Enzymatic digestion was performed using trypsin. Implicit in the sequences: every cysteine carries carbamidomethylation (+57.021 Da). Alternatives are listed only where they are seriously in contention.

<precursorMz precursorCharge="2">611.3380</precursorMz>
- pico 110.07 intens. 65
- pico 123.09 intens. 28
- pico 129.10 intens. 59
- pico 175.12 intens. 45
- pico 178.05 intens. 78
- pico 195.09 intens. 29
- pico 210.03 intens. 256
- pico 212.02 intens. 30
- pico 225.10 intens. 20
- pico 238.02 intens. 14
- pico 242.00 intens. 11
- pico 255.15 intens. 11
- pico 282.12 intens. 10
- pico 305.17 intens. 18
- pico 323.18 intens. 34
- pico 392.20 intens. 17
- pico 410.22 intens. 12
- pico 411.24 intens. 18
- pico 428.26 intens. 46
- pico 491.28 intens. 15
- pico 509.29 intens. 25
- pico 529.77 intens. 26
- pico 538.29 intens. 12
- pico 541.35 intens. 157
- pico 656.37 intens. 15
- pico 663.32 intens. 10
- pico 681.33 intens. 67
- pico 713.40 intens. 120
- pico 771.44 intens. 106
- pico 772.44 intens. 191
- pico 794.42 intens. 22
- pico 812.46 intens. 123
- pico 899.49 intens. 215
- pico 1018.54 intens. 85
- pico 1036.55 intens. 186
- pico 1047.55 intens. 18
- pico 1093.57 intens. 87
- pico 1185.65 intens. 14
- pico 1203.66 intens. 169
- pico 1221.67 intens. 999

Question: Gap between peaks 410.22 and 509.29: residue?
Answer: The residue matching the gap of 99.07 is valine (V), residue mass 99.07.

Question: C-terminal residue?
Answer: Arginine, i.e. R.

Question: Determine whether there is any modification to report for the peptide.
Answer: None to report.

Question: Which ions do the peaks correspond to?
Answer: 175.12 -> y1+ +R; 428.26 -> y4+ +PGV; 541.35 -> y5+ +I; 656.37 -> y6+ +D; 713.40 -> y7+ +G; 812.46 -> y8+ +V; 899.49 -> y9+ +S; 1036.55 -> y10+ +H; 1093.57 -> y11+ +G; 323.18 -> b3+ +KGH; 410.22 -> b4+ +S; 509.29 -> b5+ +V; 681.33 -> b7+ +GD; 794.42 -> b8+ +I; 1047.55 -> b11+ +PGV; 411.24 -> y4-NH3+; 1018.54 -> y10-H2O+; 538.29 -> y11-H2O++; 305.17 -> b3-H2O+; 392.20 -> b4-H2O+; 491.28 -> b5-H2O+; 663.32 -> b7-H2O+; 1221.67 -> precursor+; 195.09 -> internal GH; 225.10 -> internal HS; 282.12 -> internal GHS; 110.07 -> H immonium

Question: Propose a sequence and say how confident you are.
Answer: KGHSVGDIPGVR
Estimated confidence: 99%

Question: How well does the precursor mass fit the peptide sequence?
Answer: A theoretical m/z of 611.3386 puts the error at -0.9 ppm.

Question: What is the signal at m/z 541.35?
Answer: The signal at m/z 541.35 corresponds to y5+, namely the last 5 residues (IPGVR), charge 1+.